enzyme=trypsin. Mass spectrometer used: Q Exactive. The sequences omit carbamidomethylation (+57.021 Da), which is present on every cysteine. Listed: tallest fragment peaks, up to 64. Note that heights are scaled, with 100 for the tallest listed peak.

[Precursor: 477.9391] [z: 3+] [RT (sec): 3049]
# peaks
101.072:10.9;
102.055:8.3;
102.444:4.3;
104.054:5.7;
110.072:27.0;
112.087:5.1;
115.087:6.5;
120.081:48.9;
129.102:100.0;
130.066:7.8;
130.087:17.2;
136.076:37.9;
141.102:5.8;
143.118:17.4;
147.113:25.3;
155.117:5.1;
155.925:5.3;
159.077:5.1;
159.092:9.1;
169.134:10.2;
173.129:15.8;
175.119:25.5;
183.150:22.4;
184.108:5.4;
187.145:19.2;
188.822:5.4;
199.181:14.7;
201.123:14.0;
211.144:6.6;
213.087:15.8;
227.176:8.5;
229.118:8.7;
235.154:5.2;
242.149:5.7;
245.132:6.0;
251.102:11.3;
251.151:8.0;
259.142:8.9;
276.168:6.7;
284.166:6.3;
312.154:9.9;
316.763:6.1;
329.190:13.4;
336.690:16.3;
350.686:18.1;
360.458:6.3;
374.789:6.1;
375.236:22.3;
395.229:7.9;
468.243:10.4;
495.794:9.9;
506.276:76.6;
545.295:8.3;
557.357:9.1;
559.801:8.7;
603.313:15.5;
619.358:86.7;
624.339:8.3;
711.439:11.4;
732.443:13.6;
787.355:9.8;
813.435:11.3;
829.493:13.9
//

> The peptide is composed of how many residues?
12 residues long.

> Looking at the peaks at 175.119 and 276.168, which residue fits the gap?
Measured gap 101.049 versus residue mass 101.048: a match to threonine (T).

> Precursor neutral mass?
With 1.00728 as the proton mass, (m/z − 1.00728) × 3 = 1430.795 Da.

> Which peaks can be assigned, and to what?
175.119 -> y1 | 276.168 -> y2 | 375.236 -> y3 | 506.276 -> y4 | 619.358 -> y5 | 732.443 -> y6 | 829.493 -> y7 | 603.313 -> b5 | 350.686 -> b6(2+) | 259.142 -> y2-NH3 | 245.132 -> y4-NH3(2+) | 312.154 -> internal-PDV | 104.054 -> imm M | 112.087 -> imm R-NH3 | 136.076 -> imm Y

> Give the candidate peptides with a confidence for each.
YKPDVPILMVTR
Certainty: high, 99%